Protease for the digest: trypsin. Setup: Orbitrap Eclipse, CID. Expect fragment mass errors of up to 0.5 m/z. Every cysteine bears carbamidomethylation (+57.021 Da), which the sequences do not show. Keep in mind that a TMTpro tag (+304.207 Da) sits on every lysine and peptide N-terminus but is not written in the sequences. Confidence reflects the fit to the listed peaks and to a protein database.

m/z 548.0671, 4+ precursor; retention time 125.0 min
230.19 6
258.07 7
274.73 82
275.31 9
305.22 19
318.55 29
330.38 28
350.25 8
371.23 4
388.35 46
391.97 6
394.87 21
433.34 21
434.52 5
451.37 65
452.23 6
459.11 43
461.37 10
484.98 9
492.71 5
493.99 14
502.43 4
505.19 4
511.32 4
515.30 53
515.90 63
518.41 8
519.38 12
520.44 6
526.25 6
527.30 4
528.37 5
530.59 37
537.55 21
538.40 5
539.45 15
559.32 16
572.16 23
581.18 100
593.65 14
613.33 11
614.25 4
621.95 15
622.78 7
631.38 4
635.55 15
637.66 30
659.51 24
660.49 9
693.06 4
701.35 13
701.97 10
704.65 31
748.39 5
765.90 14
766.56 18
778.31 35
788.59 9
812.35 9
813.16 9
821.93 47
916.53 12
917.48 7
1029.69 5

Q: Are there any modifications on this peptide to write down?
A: No, nothing to report.

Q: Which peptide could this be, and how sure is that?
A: QIIEQLSSGFFSPK (confident, 99%)

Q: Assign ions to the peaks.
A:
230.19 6 unknown
258.07 7 unknown
274.73 82 y2 2+
275.31 9 unknown
305.22 19 unknown
318.55 29 y3 2+
330.38 28 unknown
350.25 8 unknown
371.23 4 unknown
388.35 46 unknown
391.97 6 y4 2+
394.87 21 unknown
433.34 21 b1
434.52 5 b1 iso1
451.37 65 y1
452.23 6 y1 iso1
459.11 43 unknown
461.37 10 unknown
484.98 9 unknown
492.71 5 unknown
493.99 14 y6 2+
502.43 4 unknown
505.19 4 unknown
511.32 4 unknown
515.30 53 unknown
515.90 63 unknown
518.41 8 a2
519.38 12 unknown
520.44 6 unknown
526.25 6 unknown
527.30 4 unknown
528.37 5 unknown
530.59 37 unknown
537.55 21 y7 2+
538.40 5 unknown
539.45 15 unknown
559.32 16 b7 2+
572.16 23 unknown
581.18 100 y8 2+
593.65 14 b8-H2O 2+
613.33 11 unknown
614.25 4 unknown
621.95 15 b9-H2O 2+
622.78 7 unknown
631.38 4 unknown
635.55 15 y3
637.66 30 y9 2+
659.51 24 b3
660.49 9 b3 iso1
693.06 4 unknown
701.35 13 y10 2+
701.97 10 unknown
704.65 31 b10 2+
748.39 5 unknown
765.90 14 y11 2+
766.56 18 unknown
778.31 35 b11 2+
788.59 9 b4
812.35 9 unknown
813.16 9 unknown
821.93 47 b12 2+
916.53 12 b5
917.48 7 b5 iso1
1029.69 5 b6